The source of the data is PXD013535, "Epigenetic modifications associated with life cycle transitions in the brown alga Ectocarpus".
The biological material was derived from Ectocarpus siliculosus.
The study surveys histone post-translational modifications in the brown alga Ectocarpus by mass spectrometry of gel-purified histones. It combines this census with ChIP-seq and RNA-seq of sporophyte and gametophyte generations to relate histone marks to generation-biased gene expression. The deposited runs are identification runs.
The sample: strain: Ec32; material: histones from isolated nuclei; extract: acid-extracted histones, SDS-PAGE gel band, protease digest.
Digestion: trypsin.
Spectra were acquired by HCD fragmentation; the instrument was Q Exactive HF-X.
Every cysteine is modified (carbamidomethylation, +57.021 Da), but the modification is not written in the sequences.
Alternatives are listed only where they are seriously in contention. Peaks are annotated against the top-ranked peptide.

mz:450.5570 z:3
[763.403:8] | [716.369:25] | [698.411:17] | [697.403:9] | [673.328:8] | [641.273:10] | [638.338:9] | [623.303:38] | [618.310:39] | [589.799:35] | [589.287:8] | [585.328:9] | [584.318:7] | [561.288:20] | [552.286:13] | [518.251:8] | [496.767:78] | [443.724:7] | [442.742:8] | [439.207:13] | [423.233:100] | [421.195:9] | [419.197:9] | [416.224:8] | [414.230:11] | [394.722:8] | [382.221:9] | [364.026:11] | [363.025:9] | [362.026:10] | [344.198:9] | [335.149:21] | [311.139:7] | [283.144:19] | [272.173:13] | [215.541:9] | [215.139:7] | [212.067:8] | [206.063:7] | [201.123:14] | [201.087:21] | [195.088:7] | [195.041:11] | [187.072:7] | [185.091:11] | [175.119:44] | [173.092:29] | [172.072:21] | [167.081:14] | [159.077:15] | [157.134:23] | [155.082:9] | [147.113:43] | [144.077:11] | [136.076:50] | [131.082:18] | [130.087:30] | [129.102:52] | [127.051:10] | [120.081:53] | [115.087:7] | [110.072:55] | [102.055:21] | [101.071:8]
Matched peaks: y1 +R 175.12 | y2 +P 272.17 | y6^2 344.20 | y7^2 +T 394.72 | y8^2 +G 423.23 | y9^2 +F 496.77 | y10^2 +E 561.29 | y11^2 +G 589.80 | y12^2 +G 618.31 | b2 +NG 172.07 | y8-18^2 414.23 | y10-18^2 552.29 | b3-17 212.07 | a2 144.08 | internal TTGR 416.22 | imm E 102.06 | imm F 120.08
Peptide: NGGEFGTTTGRPR
Match probability: 0.99
PTMs: none; Chemical formula: C55H88N20O20; Intensity explained: 40%; Bond coverage: 9 of 12; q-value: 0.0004; Source protein: Adenylosuccinate synthetase (Esi_0308_0007, D7FWL0); Taxon: Ectocarpus siliculosus; Measured neutral mass: 1348.649 Da